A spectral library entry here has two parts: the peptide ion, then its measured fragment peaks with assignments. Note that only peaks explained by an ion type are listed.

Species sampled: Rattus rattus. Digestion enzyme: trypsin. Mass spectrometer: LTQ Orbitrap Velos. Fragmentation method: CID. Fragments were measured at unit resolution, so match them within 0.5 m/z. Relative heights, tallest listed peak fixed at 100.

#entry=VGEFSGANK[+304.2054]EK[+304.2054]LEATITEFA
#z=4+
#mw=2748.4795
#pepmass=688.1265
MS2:
219.21 <12.3> (y2-H2O)
237.14 <22.0> (y2)
467.22 <10.9> (y4)
597.95 <15.5> (b9²⁺)
623.85 <36.8> (b12³⁺)
648.41 <6.8> (b7)
724.35 <16.3> (b15³⁺)
752.46 <9.8> (y7)
753.50 <4.9> (y7 isotope)
762.20 <28.5> (b8 or b16³⁺)
778.67 <9.4> (y11²⁺)
795.69 <16.3> (b17³⁺)
838.77 <100.0> (b18³⁺)
878.65 <14.2> (b11²⁺)
881.48 <29.2> (y8)
882.48 <13.2> (y8 isotope)
887.82 <20.7> (b19³⁺)
Assignment confidence: 0.99

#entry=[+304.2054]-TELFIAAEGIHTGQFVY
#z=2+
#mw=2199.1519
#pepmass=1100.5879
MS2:
406.30 <11.4> (b1)
535.30 <32.2> (b2)
648.47 <40.1> (b3)
649.49 <11.5> (b3 isotope)
767.60 <12.8> (a4)
794.76 <29.6> (b12²⁺)
795.57 <70.6> (b4)
796.60 <19.0> (b4 isotope)
851.52 <39.7> (y7)
852.55 <21.8> (y7 isotope)
887.34 <65.2> (b14²⁺)
908.68 <64.2> (b5)
909.66 <22.5> (b5 isotope)
960.92 <100.0> (b15²⁺)
979.68 <61.6> (b6)
980.70 <25.6> (b6 isotope)
1021.62 <32.1> (y9)
1022.61 <14.8> (y9 isotope)
1050.69 <33.1> (b7)
1051.71 <18.3> (b7 isotope)
1179.72 <57.2> (b8)
1180.67 <33.0> (b8 isotope)
1221.72 <21.2> (y11)
1222.68 <12.5> (y11 isotope)
1236.70 <38.2> (b9)
1237.70 <28.6> (b9 isotope)
1292.67 <36.9> (y12)
1293.68 <32.5> (y12 isotope)
1321.83 <14.1> (a10)
1349.77 <56.4> (b10)
1350.77 <52.1> (b10 isotope)
1405.75 <20.3> (y13)
1486.84 <20.5> (b11)
1552.79 <17.2> (y14)
1553.84 <17.0> (y14 isotope)
Assignment confidence: 0.90